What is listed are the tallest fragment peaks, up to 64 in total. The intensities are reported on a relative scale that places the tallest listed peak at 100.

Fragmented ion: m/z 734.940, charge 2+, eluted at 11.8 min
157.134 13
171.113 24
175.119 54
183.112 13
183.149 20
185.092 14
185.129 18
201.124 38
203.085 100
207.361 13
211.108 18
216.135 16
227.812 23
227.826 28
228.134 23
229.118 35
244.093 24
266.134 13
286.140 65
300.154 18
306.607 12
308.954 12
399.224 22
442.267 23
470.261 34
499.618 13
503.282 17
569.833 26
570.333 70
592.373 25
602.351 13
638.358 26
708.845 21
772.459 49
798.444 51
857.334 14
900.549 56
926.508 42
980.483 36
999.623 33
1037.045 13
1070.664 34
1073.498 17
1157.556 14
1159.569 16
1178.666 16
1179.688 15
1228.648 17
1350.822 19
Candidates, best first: {"GIDLAVKAVVENIK": "99%"}
Formula: C66H117N17O20
Calculated monoisotopic mass: 1467.8661 Da
Share of listed intensity explained: 31%
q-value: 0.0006
Precursor neutral mass: 1467.865 Da
Order not fixed by the main ion series: G1-I2, A8-V9, E11-K14
Annotated peaks:
b2+	171.113
b3+	286.140
int DLA	300.154
b4+	399.224
y8-NH3++	442.267
b5+	470.261
y4+	503.282
y11++	592.373
y5+	602.351
y7+	772.459
y8+	900.549
y9+	999.623
y10+	1070.664

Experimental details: Proteolytic enzyme: trypsin. MS used: Orbitrap Exploris 240.